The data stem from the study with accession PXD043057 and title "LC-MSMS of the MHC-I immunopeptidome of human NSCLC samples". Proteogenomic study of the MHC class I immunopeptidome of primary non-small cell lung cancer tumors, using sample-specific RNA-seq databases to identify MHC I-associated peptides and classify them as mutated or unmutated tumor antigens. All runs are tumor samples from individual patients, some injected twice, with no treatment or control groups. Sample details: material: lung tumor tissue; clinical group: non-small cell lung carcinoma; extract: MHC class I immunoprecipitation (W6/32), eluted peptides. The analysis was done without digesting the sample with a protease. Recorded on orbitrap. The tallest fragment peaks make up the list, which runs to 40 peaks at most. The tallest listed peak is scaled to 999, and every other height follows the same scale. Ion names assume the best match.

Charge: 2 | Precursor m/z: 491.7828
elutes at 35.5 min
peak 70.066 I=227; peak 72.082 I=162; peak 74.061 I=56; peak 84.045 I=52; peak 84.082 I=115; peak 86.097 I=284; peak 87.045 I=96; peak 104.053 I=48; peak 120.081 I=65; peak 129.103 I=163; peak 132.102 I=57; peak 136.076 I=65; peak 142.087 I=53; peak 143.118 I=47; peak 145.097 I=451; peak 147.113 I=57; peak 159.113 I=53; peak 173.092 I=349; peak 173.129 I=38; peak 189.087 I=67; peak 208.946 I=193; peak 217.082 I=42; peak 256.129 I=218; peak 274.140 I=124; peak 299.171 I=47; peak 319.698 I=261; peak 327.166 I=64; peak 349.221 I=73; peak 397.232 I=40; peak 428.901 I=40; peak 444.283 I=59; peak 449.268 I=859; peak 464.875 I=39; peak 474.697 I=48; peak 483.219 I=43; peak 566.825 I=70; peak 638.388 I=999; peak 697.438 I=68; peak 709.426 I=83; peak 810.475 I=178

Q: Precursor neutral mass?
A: 981.551 Da, where the mass equals 2 times (m/z − 1.00728).

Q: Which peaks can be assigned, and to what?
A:
y6 638.388
a2 145.097
b2 173.092
Imm-L/I 86.097
y6²⁺ 319.698
Imm-P 70.066
b3-H2O 256.129
y8 810.475
y1-H2O 129.103
b3 274.140
Imm-K-NH3 84.082
y7 709.426
b4-H2O 327.166
y4 444.283
y1 147.113
a1 74.061

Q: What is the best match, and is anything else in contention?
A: TATAPPSPLK 99%

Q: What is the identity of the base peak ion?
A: m/z 638.388 is y6: the last 6 residues (PPSPLK), charge 1+.

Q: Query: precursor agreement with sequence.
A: The m/z should be 491.7820 in theory, so the error is +1.6 ppm.

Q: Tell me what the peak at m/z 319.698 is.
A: Ion: y6²⁺. m/z: 319.698. Corresponds to the last 6 residues (PPSPLK), charge 2+.